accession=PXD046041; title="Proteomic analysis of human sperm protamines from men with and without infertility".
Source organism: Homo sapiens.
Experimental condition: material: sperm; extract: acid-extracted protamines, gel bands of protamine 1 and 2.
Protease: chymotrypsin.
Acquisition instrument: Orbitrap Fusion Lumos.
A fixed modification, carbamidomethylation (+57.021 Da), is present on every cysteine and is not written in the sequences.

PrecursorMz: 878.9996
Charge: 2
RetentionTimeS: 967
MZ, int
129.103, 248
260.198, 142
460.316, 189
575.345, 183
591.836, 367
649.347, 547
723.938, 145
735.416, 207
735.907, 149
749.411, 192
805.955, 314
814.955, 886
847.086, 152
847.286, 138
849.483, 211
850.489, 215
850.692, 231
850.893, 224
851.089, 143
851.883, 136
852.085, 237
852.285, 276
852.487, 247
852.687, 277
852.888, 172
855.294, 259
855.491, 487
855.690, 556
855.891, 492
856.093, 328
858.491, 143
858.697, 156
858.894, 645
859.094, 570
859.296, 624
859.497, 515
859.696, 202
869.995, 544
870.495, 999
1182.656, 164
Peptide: KRIARELAEDDSILK (90%)
Mods: none | Molecular formula: C75H133N23O25 | Calculated mass: 1755.9843 Da | Precursor error: +0.2 ppm | Explained intensity: 37% | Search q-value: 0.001 | Protein match: ATP synthase F(0) complex subunit e, mitochondrial (ATP5ME, P56385) | Residues: 55-69 | Taxon: Homo sapiens
Peak annotations: 129.103 [y1-H2O], 260.198 [y2], 460.316 [y4], 575.345 [y5], 591.836 [b10++], 649.347 [b11++], 749.411 [b13++], 805.955 [b14++], 814.955 [y14++], 869.995 [p-H2O++], 870.495 [p-NH3++], 1182.656 [b10]